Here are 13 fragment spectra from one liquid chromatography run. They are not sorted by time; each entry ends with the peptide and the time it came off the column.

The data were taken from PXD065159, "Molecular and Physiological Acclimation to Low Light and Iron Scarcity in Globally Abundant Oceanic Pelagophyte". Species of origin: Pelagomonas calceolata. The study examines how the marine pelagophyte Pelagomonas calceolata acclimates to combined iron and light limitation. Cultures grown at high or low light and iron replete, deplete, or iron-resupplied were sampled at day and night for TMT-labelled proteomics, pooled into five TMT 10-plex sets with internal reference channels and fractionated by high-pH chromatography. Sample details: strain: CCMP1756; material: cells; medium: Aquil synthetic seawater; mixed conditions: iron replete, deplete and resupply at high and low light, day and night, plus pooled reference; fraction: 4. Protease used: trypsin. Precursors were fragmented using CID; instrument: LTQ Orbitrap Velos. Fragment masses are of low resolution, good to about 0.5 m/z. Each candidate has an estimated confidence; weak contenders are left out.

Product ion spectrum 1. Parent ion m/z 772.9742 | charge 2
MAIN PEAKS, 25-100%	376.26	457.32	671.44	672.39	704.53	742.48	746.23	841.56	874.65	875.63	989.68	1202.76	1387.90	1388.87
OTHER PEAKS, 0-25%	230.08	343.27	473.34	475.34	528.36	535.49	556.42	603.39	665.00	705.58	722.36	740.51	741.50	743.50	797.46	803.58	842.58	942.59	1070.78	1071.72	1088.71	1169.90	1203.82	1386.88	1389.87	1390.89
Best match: (+229.16)-LNVDAVTQVK(+229.16) (confidence 0.99)
Peaks accounted for: b4 = 671.44 | y6 = 874.65 | y1 = 376.26 | y4 = 704.53 | b2 = 457.32 | b4 M+1 = 672.39 | b5 = 742.48 | y6 M+1 = 875.63 | b6 = 841.56 | y7 = 989.68 | y9 = 1202.76 | y2 = 475.34 | b1 = 343.27 | y4 M+1 = 705.58 | a3 = 528.36 | y3 = 603.39 | b3 = 556.42 | b8 or y8-H2O = 1070.78 | y5 = 803.58 | b5 M+1 = 743.50 | b6 M+1 = 842.58 | b7 = 942.59 | y8 = 1088.71 | y9 M+1 = 1203.82
RT: 53.8 min

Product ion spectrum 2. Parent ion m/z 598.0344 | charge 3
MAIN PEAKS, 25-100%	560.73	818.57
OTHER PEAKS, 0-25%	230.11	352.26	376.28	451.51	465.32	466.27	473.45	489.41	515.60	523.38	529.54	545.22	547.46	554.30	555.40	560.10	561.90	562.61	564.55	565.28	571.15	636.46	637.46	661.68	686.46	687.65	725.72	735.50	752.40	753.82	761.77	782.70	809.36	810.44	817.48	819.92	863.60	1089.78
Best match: (+229.16)-LGFRPEQVFK(+229.16)L (confidence 0.99)
Peaks accounted for: y10^2 = 725.72 | y3 = 636.46 | b4-NH3 = 686.46 | b6^2 or y9^3 = 465.32 | b3 = 547.46 | y2 = 489.41 | y4 = 735.50 | y3 M+1 = 637.46 | b4-NH3 M+1 = 687.65 | y5 = 863.60 | b4^2 = 352.26 | y7 = 1089.78
RT: 65.4 min

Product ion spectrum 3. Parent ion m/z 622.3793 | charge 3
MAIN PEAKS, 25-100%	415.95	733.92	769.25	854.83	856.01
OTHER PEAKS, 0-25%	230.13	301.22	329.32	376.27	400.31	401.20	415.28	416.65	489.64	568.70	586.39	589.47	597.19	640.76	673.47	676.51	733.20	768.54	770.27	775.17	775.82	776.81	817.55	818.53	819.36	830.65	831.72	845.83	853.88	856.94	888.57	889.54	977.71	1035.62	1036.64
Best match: (+229.16)-VAWSGSAFPK(+229.16)K(+229.16) (confidence 0.99)
Peaks accounted for: y10^2 = 769.25 | y3^2 = 415.95 | y9^2 = 733.92 | y3 = 830.65 | y4^2 or y9^3 = 489.64 | y8^2 = 640.76 | y7^2 = 597.19 | b2 = 400.31 | b1 = 329.32 | b7 = 888.57 | b4 = 673.47 | y1 = 376.27 | b8 = 1035.62 | b3 = 586.39 | y3 M+1 = 831.72 | a1 = 301.22 | b6 = 817.55 | b2 M+1 = 401.20 | y6^2 = 568.70 | b7 M+1 = 889.54 | y4 = 977.71 | b8 M+1 = 1036.64
RT: 51.3 min

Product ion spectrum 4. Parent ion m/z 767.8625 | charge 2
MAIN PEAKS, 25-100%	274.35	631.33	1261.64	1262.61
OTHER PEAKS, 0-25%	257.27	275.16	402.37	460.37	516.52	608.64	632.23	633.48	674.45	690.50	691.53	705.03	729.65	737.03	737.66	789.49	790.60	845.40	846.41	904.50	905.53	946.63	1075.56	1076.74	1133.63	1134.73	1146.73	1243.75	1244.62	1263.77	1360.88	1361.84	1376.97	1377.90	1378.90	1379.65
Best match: (+229.16)-GDNDDVTEADVR (confidence 0.99)
Peaks accounted for: b10 = 1261.64 | y2 = 274.35 | b10 M+1 = 1262.61 | b4 = 631.33 | y7 = 789.49 | b2 = 402.37 | y8 = 904.50 | b8 = 1075.56 | y7 M+1 = 790.60 | y4 = 460.37 | y8 M+1 = 905.53 | b4 M+1 = 632.23 | b6 = 845.40 | y10 = 1133.63 | y10 M+1 = 1134.73 | b7 = 946.63 | b11 = 1360.88 | y2-NH3 = 257.27 | b10-NH3 = 1244.62 | y6 = 690.50 | b9 = 1146.73 | b8 M+1 = 1076.74 | b3 = 516.52 | b10-H2O = 1243.75 | b6 M+1 = 846.41 | b11 M+1 = 1361.84
RT: 36.6 min

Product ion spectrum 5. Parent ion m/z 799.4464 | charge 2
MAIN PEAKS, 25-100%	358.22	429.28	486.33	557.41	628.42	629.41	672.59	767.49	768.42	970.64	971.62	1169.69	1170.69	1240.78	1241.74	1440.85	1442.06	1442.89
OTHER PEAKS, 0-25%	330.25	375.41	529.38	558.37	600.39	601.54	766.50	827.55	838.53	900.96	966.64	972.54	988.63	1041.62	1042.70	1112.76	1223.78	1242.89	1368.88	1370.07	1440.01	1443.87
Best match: (+229.16)-QAGAAPLQQELSR (confidence 0.99)
Peaks accounted for: b5 = 628.42 | y8 = 970.64 | b4 = 557.41 | y12 = 1240.78 | b1 = 358.22 | y11 = 1169.69 | y8 M+1 = 971.62 | b3 = 486.33 | y12 M+1 = 1241.74 | b2 = 429.28 | b5 M+1 = 629.41 | y11 M+1 = 1170.69 | y9 = 1041.62 | b10 = 1223.78 | a1 = 330.25 | b8 = 966.64 | a4 = 529.38 | b7 = 838.53 | y10 = 1112.76 | b4 M+1 = 558.37 | a5 = 600.39 | y3 = 375.41
RT: 45.2 min

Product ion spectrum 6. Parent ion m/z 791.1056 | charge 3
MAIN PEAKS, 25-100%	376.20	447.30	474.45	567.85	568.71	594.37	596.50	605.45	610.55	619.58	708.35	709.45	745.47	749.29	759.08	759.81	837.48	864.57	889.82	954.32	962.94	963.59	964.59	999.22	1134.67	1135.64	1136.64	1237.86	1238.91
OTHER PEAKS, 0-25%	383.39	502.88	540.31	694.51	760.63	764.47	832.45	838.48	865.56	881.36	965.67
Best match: (+229.16)-HLVDAVTGGGTPTVENFAK(+229.16) (confidence 0.99)
Peaks accounted for: b11^2 = 619.58 | y8^2 = 567.85 | y8 = 1134.67 | b11-H2O^2 = 610.55 | b14-H2O^2 = 759.08 | y2 = 447.30 | b17^2 = 962.94 | y5 = 837.48 | y4 = 708.35 | y8 M+1 = 1135.64 | y3 = 594.37 | b6 = 864.57 | b16^2 = 889.82 | y1 = 376.20 | b7-H2O^2 = 474.45 | y5 M+1 = 838.48 | b4 = 694.51 | b9^2 = 540.31 | b15^2 = 832.45 | b6 M+1 = 865.56 | b5^2 = 383.39 | b8-H2O^2 = 502.88
RT: 55.4 min

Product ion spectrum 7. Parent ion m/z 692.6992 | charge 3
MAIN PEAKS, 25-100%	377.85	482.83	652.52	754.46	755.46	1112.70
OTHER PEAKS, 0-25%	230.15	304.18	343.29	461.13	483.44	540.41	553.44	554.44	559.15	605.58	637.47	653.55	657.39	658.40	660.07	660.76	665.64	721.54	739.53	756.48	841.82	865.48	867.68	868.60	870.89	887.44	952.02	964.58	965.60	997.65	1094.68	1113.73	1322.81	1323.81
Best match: (+229.16)-IPIVSEEDPIPSHEER (confidence 0.99)
Peaks accounted for: y6 = 754.46 | y6 M+1 = 755.46 | y6^2 = 377.85 | b8 = 1112.70 | b4 = 652.52 | y8^2 = 482.83 | y8 = 964.58 | b9^2 = 605.58 | b8 M+1 = 1113.73 | y5 = 657.39 | b3 = 553.44 | b14^2 = 887.44 | y9^2 = 540.41 | b4 M+1 = 653.55 | y8 M+1 = 965.60 | y15^2 = 867.68 | b10 = 1322.81 | b1 = 343.29 | b5 = 739.53 | b7 = 997.65 | b10 M+1 = 1323.81 | y5 M+1 = 658.40 | b6 = 868.60 | b3 M+1 = 554.44 | y2 = 304.18 | b8-H2O = 1094.68 | b5-H2O = 721.54
RT: 52.3 min

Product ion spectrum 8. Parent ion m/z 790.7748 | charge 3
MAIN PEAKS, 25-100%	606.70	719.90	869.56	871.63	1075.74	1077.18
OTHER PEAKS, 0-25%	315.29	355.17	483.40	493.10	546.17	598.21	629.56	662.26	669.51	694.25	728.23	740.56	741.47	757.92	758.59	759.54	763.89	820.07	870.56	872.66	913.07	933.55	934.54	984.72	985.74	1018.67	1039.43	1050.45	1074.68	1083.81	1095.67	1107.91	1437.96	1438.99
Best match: (+42.01)-M(+15.99)K(+229.16)GEAEPEQVLLEK(+229.16)PR (confidence 0.99)
Peaks accounted for: y10^2 = 719.90 | y5 = 871.63 | y8^2 = 606.70 | b6 = 933.55 | y4 = 758.59 | y6 = 984.72 | y15^3 = 728.23 | y4-H2O = 740.56 | b6 M+1 = 934.54 | y6 M+1 = 985.74 | y3 = 629.56 | y7 = 1083.81 | y3^2 = 315.29 | y5 M+1 = 872.66 | y6^2 = 493.10 | y4 M+1 = 759.54 | y10 = 1437.96 | y10 M+1 = 1438.99 | b10^2 = 694.25 | b14^2 = 1050.45
RT: 50.0 min

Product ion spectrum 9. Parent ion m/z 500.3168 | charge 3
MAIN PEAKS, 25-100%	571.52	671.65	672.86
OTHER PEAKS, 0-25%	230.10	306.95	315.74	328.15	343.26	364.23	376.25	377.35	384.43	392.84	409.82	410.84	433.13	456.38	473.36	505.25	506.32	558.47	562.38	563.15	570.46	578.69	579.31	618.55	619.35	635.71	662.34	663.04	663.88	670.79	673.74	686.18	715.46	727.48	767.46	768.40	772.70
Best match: (+229.16)-LLRDGPLEK(+229.16) (confidence 0.99)
Peaks accounted for: y1 = 376.25 | b4^2 = 364.23 | y2 = 505.25 | b5-NH3 = 767.46 | y5 = 772.70 | y3 = 618.55 | b2 = 456.38 | b5-NH3 M+1 = 768.40 | b8^2 = 562.38 | b4 = 727.48 | y4 = 715.46 | y2 M+1 = 506.32 | y3 M+1 = 619.35 | b5^2 = 392.84 | y1 M+1 = 377.35 | b1 = 343.26
RT: 49.5 min

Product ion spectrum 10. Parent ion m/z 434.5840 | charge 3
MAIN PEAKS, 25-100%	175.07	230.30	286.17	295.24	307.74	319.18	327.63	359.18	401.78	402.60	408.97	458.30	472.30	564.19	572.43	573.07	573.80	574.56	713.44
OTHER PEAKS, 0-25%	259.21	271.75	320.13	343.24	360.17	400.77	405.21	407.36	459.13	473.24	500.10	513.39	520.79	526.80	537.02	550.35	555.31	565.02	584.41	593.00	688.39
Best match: (+229.16)-LRDTEVPSR (confidence 0.99)
Peaks accounted for: b3^2 = 307.74 | y3 = 359.18 | b8^2 = 564.19 | y4 = 458.30 | b6^2 = 472.30 | y1 = 175.07 | b1 = 343.24 | y3 M+1 = 360.17 | y6 = 688.39 | b7^2 = 520.79 | b8-H2O^2 = 555.31 | y4 M+1 = 459.13
RT: 34.6 min

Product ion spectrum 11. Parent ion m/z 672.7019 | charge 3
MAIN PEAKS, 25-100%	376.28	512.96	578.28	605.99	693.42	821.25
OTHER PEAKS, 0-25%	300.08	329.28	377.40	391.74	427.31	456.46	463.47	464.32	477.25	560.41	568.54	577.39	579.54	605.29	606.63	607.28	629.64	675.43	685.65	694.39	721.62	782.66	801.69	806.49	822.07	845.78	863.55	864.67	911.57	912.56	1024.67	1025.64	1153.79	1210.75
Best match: (+229.16)-VPENIEIEGLDDSK(+229.16) (confidence 0.99)
Peaks accounted for: b9^2 = 605.99 | b13^2 = 821.25 | y4 = 693.42 | b7^2 = 512.96 | y3 = 578.28 | y1 = 376.28 | b6 = 911.57 | y2 = 463.47 | b8^2 = 577.39 | b6^2 = 456.46 | y6 = 863.55 | y4 M+1 = 694.39 | b7 = 1024.67 | b6 M+1 = 912.56 | b1 = 329.28 | b8-H2O^2 = 568.54 | b5 = 782.66 | y1 M+1 = 377.40 | y5 = 806.49 | y6 M+1 = 864.67 | y3-H2O = 560.41 | b9 = 1210.75 | y2 M+1 = 464.32 | b7 M+1 = 1025.64 | b8 = 1153.79 | y4-H2O = 675.43 | b5^2 = 391.74
RT: 58.9 min

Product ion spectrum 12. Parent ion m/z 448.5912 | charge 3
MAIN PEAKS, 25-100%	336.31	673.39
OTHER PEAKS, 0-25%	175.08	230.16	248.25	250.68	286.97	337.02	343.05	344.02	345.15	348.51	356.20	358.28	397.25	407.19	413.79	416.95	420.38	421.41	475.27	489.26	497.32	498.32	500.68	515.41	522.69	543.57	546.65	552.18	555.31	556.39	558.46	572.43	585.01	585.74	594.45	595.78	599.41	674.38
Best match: (+229.16)-DVGGDVGALRR (confidence 0.99)
Peaks accounted for: y6^2 = 336.31 | b5 = 673.39 | b10^2 = 585.74 | y10^2 = 500.68 | b5 M+1 = 674.38 | y1 = 175.08 | b1 = 345.15 | y5 = 572.43 | y4 = 515.41 | b4 = 558.46
RT: 39.1 min

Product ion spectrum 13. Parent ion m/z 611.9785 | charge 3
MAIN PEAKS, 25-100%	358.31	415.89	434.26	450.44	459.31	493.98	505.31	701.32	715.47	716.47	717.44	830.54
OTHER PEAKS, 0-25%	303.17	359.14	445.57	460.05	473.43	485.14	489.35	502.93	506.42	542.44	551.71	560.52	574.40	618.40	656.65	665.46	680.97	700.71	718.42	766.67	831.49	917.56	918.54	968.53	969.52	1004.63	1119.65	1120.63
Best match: (+229.16)-DSGLDLSSDPLAMQR (confidence 0.99)
Peaks accounted for: y6 = 715.47 | y8^2 or b7^2 = 459.31 | y7 or b6 = 830.54 | b5 = 717.44 | y7^2 = 415.89 | y6^2 = 358.31 | b12^2 = 701.32 | y6 M+1 = 716.47 | y4 = 505.31 | y3 = 434.26 | b8-H2O^2 or y9-H2O^2 = 493.98 | b7-H2O^2 or y8-H2O^2 = 450.44 | y8 or b7 = 917.56 | b13^2 = 766.67 | b9 = 1119.65 | b5 M+1 = 718.42 | y9^2 or b8^2 = 502.93 | b3 = 489.35 | b11^2 = 665.46 | b8 or y9 = 1004.63 | y2 = 303.17 | b9^2 = 560.52 | b9 M+1 = 1120.63 | y4 M+1 = 506.42 | a4 = 574.40 | y5 = 618.40 | b11-H2O^2 = 656.65
RT: 58.3 min